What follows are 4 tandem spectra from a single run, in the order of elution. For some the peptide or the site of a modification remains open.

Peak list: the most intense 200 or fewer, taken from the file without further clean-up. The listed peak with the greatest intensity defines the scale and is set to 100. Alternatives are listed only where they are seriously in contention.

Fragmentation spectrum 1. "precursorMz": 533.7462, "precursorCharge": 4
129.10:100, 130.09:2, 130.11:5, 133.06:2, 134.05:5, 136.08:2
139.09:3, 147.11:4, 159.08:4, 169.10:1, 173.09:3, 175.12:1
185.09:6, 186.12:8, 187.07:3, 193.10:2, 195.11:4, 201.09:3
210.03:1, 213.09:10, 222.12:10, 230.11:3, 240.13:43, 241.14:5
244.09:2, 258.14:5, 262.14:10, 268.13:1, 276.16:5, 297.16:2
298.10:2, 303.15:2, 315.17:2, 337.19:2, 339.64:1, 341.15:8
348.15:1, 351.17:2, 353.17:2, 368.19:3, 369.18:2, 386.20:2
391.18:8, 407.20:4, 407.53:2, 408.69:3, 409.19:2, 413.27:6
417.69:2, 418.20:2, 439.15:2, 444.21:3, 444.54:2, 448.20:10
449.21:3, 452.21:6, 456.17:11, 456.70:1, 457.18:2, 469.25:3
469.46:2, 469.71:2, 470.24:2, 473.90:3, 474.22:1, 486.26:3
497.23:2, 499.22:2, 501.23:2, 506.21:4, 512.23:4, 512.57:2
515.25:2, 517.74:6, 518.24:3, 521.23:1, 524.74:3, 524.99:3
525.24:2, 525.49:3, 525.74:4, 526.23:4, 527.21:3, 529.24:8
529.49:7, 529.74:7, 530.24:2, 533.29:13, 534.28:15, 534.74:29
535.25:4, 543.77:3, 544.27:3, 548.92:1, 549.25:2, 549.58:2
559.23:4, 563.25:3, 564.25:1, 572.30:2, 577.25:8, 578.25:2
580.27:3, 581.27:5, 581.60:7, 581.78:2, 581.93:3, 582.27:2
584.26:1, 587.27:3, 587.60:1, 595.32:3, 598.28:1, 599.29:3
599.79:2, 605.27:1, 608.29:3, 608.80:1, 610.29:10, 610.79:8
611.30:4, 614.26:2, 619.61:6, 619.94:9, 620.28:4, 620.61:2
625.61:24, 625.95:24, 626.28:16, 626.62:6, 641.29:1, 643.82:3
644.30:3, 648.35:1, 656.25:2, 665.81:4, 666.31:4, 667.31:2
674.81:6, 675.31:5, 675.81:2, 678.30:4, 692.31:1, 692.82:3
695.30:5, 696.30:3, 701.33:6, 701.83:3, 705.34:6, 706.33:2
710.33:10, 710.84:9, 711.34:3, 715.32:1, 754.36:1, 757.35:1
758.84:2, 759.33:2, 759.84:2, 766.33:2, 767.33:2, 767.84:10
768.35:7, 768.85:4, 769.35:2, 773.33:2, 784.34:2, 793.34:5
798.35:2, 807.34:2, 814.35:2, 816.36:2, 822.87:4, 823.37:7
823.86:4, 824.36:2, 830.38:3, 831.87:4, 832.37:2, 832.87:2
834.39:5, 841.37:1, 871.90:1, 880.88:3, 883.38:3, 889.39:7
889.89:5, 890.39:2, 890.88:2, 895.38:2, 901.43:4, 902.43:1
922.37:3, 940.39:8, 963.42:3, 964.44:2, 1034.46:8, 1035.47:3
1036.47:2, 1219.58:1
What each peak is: [(147.11, "y1 +K"), (276.16, "y2 +E"), (549.25, "y5 +GSQ(+0.98)"), (581.78, "y10++"), (1219.58, "y11 +G"), (610.29, "y11++"), (407.20, "y11+++"), (674.81, "y12++ +E"), (386.20, "b4"), (515.25, "b5 +E"), (784.34, "b8 +PGD"), (619.61, "b18+++"), (129.10, "y1-H2O"), (130.09, "y1-NH3"), (258.14, "y2-H2O"), (474.22, "y4-H2O"), (452.21, "y8-H2O++"), (665.81, "y12-H2O++"), (368.19, "b4-H2O"), (369.18, "b4-NH3"), (185.09, "b4-NH3++"), (497.23, "b5-H2O"), (766.33, "b8-H2O"), (895.38, "b9-H2O"), (529.24, "prec-H2O++++"), (529.49, "prec-NH3++++"), (130.11, "y1-H2O isotope"), (407.53, "y11+++ isotope"), (529.74, "prec-NH3++++ isotope"), (582.27, "y10++ isotope"), (610.79, "y11++ isotope"), (611.30, "y11++ 2nd isotope"), (619.94, "b18+++ isotope"), (620.28, "b18+++ 2nd isotope"), (620.61, "b18+++ 3rd isotope"), (666.31, "y12-H2O++ isotope"), (675.31, "y12++ isotope"), (675.81, "y12++ 2nd isotope"), (767.33, "b8-H2O isotope")]
Leading candidate: KAEGEPGDEGQLEDKGSQ(+0.98)EK
ID confidence: more likely than not, 65%
Next best: KAEGEPGDEGQ(+0.98)LEDKGSQEK (less likely, 15%)
The peaks do not settle the modification site.
Neutral mass: 2130.956 Da

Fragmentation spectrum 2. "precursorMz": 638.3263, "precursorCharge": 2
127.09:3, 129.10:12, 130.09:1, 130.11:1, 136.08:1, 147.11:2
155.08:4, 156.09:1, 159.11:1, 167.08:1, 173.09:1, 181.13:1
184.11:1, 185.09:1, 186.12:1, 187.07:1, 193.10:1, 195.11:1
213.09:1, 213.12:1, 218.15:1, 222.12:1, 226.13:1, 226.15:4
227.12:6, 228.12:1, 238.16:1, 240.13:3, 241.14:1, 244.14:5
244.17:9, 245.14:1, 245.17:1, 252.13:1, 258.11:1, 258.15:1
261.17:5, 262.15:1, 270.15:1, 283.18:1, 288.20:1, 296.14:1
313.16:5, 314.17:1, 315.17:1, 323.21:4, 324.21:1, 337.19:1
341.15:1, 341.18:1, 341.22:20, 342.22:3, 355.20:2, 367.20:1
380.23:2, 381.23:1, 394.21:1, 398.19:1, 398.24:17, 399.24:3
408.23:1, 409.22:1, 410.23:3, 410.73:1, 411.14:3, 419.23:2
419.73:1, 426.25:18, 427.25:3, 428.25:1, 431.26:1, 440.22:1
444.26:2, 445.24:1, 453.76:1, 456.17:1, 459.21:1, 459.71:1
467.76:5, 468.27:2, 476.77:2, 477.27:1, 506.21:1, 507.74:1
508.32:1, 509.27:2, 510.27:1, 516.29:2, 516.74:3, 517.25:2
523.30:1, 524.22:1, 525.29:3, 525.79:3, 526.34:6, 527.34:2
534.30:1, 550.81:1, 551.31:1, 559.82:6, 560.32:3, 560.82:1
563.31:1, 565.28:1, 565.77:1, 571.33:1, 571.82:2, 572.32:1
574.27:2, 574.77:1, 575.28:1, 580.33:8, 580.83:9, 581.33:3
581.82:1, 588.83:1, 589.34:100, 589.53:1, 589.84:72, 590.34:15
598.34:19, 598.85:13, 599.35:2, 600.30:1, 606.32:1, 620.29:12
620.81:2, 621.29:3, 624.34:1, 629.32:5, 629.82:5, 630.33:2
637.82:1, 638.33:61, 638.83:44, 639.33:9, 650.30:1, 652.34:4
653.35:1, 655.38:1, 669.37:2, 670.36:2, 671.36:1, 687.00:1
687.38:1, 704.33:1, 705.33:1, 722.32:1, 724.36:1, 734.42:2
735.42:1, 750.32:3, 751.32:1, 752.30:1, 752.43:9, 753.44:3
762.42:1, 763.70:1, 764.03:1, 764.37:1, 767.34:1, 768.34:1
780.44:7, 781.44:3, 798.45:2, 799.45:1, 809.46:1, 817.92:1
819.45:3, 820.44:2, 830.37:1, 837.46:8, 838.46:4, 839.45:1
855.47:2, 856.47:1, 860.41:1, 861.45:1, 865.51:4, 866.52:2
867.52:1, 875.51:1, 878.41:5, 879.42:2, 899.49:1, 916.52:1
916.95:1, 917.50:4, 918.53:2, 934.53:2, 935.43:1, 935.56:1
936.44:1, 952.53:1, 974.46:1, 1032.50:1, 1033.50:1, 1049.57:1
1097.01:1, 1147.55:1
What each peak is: [(147.11, "y1 +K"), (244.17, "y2 +P"), (341.22, "y3 +P"), (398.24, "y4 +G"), (526.34, "y5 +K"), (655.38, "y6 +E"), (752.43, "y7 +P"), (865.51, "y8 +L"), (244.14, "b2 +SR"), (411.14, "b3 +S(+79.97)"), (524.22, "b4 +L"), (750.32, "b6 +PE"), (878.41, "b7 +K"), (935.43, "b8 +G"), (516.74, "b9++ +P"), (565.28, "b10++ +P"), (129.10, "y1-H2O"), (130.09, "y1-NH3"), (226.15, "y2-H2O"), (323.21, "y3-H2O"), (380.23, "y4-H2O"), (734.42, "y7-H2O"), (934.53, "y9-H3PO4"), (226.13, "b2-H2O"), (227.12, "b2-NH3"), (313.16, "b3-H3PO4"), (426.25, "b4-H3PO4"), (506.21, "b4-H2O"), (523.30, "b5-H3PO4"), (262.15, "b5-H3PO4++"), (652.34, "b6-H3PO4"), (780.44, "b7-H3PO4"), (860.41, "b7-H2O"), (837.46, "b8-H3PO4"), (419.23, "b8-H3PO4++"), (459.21, "b8-H2O++"), (467.76, "b9-H3PO4++"), (507.74, "b9-H2O++"), (516.29, "b10-H3PO4++"), (589.34, "prec-H3PO4++"), (629.32, "prec-H2O++"), (638.33, "prec++"), (127.09, "internal-GP-CO"), (155.08, "internal-GP"), (186.12, "internal-KG"), (195.11, "internal-PP"), (240.13, "internal-EK-H2O"), (252.13, "internal-GPP"), (258.15, "internal-EK"), (283.18, "internal-KGP"), (315.17, "internal-EKG"), (337.19, "internal-PEK-H2O"), (355.20, "internal-PEK"), (509.27, "internal-PEKGP"), (606.32, "internal-PEKGPP"), (130.11, "y1-H2O isotope"), (156.09, "internal-GP isotope"), (228.12, "b2-NH3 isotope"), (241.14, "internal-EK-H2O isotope"), (245.14, "b2 isotope"), (245.17, "y2 isotope"), (314.17, "b3-H3PO4 isotope"), (324.21, "y3-H2O isotope"), (342.22, "y3 isotope"), (399.24, "y4 isotope"), (419.73, "b8-H3PO4++ isotope"), (427.25, "b4-H3PO4 isotope"), (428.25, "b4-H3PO4 2nd isotope"), (459.71, "b8-H2O++ isotope"), (510.27, "internal-PEKGP isotope"), (517.25, "b9++ isotope"), (527.34, "y5 isotope"), (565.77, "b10++ isotope"), (589.84, "prec-H3PO4++ isotope"), (590.34, "prec-H3PO4++ 2nd isotope"), (629.82, "prec-H2O++ isotope"), (630.33, "prec-H2O++ 2nd isotope"), (638.83, "prec++ isotope"), (639.33, "prec++ 2nd isotope"), (653.35, "b6-H3PO4 isotope"), (735.42, "y7-H2O isotope"), (751.32, "b6 isotope"), (753.44, "y7 isotope"), (781.44, "b7-H3PO4 isotope"), (838.46, "b8-H3PO4 isotope"), (866.52, "y8 isotope"), (879.42, "b7 isotope")]
Leading candidate: SRS(+79.97)LPEKGPPK
ID confidence: almost certain, 99%
Next best: n/a
Intensity explained: 76% | Bond coverage: 9 of 10 | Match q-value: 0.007 | Neutral mass: 1274.638 Da

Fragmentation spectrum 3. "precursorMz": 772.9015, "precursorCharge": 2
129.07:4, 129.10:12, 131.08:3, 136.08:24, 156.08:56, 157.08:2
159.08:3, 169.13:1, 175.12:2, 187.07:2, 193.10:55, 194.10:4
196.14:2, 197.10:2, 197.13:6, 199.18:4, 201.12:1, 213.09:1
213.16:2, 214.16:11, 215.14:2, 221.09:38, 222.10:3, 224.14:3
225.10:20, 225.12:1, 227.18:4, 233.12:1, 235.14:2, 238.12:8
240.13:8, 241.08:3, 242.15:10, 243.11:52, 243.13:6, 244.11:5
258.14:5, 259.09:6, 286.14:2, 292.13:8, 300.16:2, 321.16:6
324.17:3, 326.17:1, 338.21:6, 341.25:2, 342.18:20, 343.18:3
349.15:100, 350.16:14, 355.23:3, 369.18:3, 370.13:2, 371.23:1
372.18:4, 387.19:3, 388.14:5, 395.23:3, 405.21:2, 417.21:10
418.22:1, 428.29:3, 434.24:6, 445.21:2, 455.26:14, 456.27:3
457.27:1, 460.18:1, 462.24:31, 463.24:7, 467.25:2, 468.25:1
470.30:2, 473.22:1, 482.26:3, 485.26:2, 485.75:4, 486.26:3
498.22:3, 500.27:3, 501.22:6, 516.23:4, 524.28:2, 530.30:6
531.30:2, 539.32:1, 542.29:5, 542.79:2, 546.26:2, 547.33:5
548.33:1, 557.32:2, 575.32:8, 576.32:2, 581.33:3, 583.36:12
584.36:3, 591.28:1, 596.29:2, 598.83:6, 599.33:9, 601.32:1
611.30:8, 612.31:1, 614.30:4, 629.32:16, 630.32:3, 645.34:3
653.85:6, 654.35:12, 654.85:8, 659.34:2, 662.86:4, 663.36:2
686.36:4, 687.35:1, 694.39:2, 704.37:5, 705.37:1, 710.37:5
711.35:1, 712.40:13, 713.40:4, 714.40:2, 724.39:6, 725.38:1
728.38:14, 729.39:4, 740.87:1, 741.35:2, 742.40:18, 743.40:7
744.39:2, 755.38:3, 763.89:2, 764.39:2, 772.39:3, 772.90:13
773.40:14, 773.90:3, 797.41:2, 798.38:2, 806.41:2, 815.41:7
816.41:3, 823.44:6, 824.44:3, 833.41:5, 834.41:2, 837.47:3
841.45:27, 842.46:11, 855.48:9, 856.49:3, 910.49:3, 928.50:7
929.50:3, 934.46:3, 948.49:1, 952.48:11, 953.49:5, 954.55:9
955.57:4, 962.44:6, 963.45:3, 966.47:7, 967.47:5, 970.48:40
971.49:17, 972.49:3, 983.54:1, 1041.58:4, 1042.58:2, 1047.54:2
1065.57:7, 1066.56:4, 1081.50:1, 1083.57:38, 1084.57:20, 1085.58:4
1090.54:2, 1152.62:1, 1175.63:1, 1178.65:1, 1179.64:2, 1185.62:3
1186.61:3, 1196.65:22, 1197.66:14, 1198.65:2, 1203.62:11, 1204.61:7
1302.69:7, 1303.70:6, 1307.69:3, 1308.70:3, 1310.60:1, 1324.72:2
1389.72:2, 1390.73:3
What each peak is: [(156.08, "y1 +H"), (243.11, "y2 +S"), (342.18, "y3 +V"), (455.26, "y4 +I"), (583.36, "y5 +K"), (712.40, "y6 +E"), (970.48, "y8 +EE"), (485.75, "y8++"), (1083.57, "y9 +L"), (542.29, "y9++"), (1196.65, "y10 +L"), (598.83, "y10++"), (1324.72, "y11 +Q"), (662.86, "y11++"), (744.39, "y12++ +Y"), (221.09, "b2 +GY"), (349.15, "b3 +Q"), (462.24, "b4 +L"), (575.32, "b5 +L"), (704.37, "b6 +E"), (833.41, "b7 +E"), (962.44, "b8 +E"), (1090.54, "b9 +K"), (1203.62, "b10 +I"), (1302.69, "b11 +V"), (1389.72, "b12 +S"), (225.10, "y2-H2O"), (324.17, "y3-H2O"), (694.39, "y6-H2O"), (823.44, "y7-H2O"), (952.48, "y8-H2O"), (1178.65, "y10-H2O"), (1307.69, "y11-NH3"), (653.85, "y11-H2O++"), (654.35, "y11-NH3++"), (445.21, "b4-NH3"), (1185.62, "b10-H2O"), (193.10, "a2"), (321.16, "a3"), (434.24, "a4"), (547.33, "a5"), (1175.63, "a10"), (763.89, "prec-H2O++"), (764.39, "prec-NH3++"), (772.90, "prec++"), (199.18, "internal-LL-CO"), (213.16, "internal-IV"), (214.16, "internal-QL-CO"), (215.14, "internal-LE-CO"), (225.12, "internal-LE-H2O"), (227.18, "internal-LL"), (240.13, "internal-EK-H2O"), (241.08, "internal-EE-H2O"), (242.15, "internal-QL"), (243.13, "internal-LE"), (258.14, "internal-EK"), (259.09, "internal-EE"), (292.13, "internal-YQ"), (341.25, "internal-KIV"), (355.23, "internal-QLL"), (369.18, "internal-EEK-H2O"), (370.13, "internal-EEE-H2O"), (371.23, "internal-EKI"), (372.18, "internal-LEE"), (387.19, "internal-EEK"), (388.14, "internal-EEE"), (405.21, "internal-YQL"), (428.29, "internal-KIVS"), (470.30, "internal-EKIV"), (485.26, "internal-LLEE"), (500.27, "internal-EEKI"), (516.23, "internal-EEEK"), (136.08, "imm(Y)"), (157.08, "y1 isotope"), (194.10, "a2 isotope"), (222.10, "b2 isotope"), (244.11, "y2 isotope"), (343.18, "y3 isotope"), (350.16, "b3 isotope"), (456.27, "y4 isotope"), (457.27, "y4 2nd isotope"), (463.24, "b4 isotope"), (542.79, "y9++ isotope"), (548.33, "a5 isotope"), (576.32, "b5 isotope"), (584.36, "y5 isotope"), (654.85, "y11-NH3++ isotope"), (663.36, "y11++ isotope"), (705.37, "b6 isotope"), (713.40, "y6 isotope"), (714.40, "y6 2nd isotope"), (773.40, "prec++ isotope"), (773.90, "prec++ 2nd isotope"), (824.44, "y7-H2O isotope"), (834.41, "b7 isotope"), (953.49, "y8-H2O isotope"), (963.45, "b8 isotope"), (971.49, "y8 isotope"), (972.49, "y8 2nd isotope"), (1084.57, "y9 isotope"), (1085.58, "y9 2nd isotope"), (1186.61, "b10-H2O isotope"), (1197.66, "y10 isotope"), (1303.70, "b11 isotope"), (1308.70, "y11-NH3 isotope")]
Leading candidate: GYQLLEEEKIVSH
ID confidence: almost certain, 99%
Next best: n/a
Intensity explained: 72% | Bond coverage: 12 of 12 | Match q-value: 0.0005 | Neutral mass: 1543.788 Da

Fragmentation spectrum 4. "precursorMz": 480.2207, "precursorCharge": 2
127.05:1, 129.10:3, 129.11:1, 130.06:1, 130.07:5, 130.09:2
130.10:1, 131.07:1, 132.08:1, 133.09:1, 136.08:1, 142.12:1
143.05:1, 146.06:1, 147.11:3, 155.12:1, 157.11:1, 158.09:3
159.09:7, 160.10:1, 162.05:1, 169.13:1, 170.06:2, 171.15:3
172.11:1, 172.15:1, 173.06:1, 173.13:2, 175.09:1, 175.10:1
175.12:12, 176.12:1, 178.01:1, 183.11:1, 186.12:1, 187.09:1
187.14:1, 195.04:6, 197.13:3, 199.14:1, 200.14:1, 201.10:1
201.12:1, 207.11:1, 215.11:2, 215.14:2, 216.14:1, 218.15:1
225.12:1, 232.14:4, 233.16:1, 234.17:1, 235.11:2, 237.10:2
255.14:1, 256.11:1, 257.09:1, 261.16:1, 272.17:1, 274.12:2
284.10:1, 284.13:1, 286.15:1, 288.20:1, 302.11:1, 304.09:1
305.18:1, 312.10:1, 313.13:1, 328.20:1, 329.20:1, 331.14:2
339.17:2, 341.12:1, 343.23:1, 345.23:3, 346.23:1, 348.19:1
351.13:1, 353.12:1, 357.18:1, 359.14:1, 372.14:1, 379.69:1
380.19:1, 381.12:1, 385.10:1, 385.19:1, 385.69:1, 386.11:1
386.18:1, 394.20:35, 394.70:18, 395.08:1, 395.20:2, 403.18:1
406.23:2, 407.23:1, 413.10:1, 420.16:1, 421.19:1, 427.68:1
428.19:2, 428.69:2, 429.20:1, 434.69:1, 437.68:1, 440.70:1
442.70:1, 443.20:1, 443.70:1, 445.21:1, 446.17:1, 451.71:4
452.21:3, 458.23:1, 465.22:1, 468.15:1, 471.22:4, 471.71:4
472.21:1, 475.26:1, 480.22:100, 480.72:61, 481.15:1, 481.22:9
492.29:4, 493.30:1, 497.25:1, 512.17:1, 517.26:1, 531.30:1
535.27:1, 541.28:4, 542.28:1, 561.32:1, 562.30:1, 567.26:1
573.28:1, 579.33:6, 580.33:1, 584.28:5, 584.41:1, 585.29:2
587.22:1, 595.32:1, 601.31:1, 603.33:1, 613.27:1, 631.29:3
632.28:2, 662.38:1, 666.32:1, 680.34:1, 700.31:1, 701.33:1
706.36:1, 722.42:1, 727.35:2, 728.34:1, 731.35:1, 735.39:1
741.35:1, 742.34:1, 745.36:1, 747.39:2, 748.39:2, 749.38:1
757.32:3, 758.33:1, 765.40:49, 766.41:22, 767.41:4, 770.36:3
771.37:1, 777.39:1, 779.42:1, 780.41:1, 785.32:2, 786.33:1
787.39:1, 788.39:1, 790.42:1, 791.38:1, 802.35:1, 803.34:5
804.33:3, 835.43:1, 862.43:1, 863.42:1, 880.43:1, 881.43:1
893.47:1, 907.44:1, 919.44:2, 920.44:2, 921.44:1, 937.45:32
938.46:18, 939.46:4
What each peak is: [(175.12, "y1 +R"), (232.14, "y2 +G"), (345.23, "y3 +L"), (492.29, "y4 +F"), (579.33, "y5 +S"), (765.40, "y6 +W"), (451.71, "y7++ +D(+21.98)"), (195.04, "b2 +GD(+21.98)"), (381.12, "b3 +W"), (468.15, "b4 +S"), (785.32, "b7 +FLG"), (157.11, "y1-H2O"), (158.09, "y1-NH3"), (215.11, "y2-NH3"), (328.20, "y3-NH3"), (475.26, "y4-NH3"), (561.32, "y5-H2O"), (562.30, "y5-NH3"), (747.39, "y6-H2O"), (748.39, "y6-NH3"), (442.70, "y7-H2O++"), (443.20, "y7-NH3++"), (353.12, "a3"), (757.32, "a7"), (471.22, "prec-H2O++"), (471.71, "prec-NH3++"), (480.22, "prec++"), (348.19, "internal-SFL"), (403.18, "internal-WSF-H2O"), (421.19, "internal-WSF"), (159.09, "imm(W)"), (160.10, "imm(W) isotope"), (176.12, "y1 isotope"), (329.20, "y3-NH3 isotope"), (346.23, "y3 isotope"), (452.21, "y7++ isotope"), (472.21, "prec-NH3++ isotope"), (480.72, "prec++ isotope"), (481.22, "prec++ 2nd isotope"), (493.30, "y4 isotope"), (580.33, "y5 isotope"), (758.33, "a7 isotope"), (766.41, "y6 isotope"), (767.41, "y6 2nd isotope"), (786.33, "b7 isotope")]
Leading candidate: GDWSFLGR + a sodium ion in place of a proton (+21.982 Da) (site open)
ID confidence: highly likely, 90%
Next best: n/a
Neutral mass: 958.427 Da

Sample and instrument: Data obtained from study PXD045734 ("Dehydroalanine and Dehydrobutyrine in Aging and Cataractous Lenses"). Sample origin: Homo sapiens. The sample: material: lens fiber cells; extract: urea-insoluble fraction. Proteins were cut into peptides with trypsin. MS2 spectra: HCD, acquired on Q Exactive.